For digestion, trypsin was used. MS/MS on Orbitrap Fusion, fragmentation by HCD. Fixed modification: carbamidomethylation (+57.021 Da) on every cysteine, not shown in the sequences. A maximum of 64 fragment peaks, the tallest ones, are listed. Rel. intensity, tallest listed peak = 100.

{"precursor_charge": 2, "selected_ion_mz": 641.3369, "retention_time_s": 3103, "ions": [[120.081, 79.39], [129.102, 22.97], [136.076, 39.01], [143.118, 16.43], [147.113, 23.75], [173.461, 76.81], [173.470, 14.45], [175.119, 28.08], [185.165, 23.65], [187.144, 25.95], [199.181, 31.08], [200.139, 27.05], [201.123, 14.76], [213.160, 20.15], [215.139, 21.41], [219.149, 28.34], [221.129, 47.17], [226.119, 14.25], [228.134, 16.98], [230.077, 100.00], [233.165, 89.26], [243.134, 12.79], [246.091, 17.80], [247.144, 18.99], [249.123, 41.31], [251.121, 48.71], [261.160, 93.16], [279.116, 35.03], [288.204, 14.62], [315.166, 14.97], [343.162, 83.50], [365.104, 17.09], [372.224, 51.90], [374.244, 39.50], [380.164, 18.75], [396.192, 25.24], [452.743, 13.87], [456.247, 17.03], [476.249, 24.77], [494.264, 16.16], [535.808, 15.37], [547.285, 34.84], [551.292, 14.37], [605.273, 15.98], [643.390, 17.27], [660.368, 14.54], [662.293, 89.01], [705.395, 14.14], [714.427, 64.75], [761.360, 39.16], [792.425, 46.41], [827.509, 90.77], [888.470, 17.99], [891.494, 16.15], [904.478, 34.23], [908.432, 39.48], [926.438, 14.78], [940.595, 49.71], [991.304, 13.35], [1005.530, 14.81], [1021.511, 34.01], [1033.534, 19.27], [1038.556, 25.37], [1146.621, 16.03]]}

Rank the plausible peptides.
FIIFVGPSGCGK
Match probability: 99%

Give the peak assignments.
y1	147.113
y6	605.273
y7	662.293
y8	761.360
y9	908.432
y10	1021.511
b2	261.160
b3	374.244
y1-H2O	129.102
a2	233.165
imm. F	120.081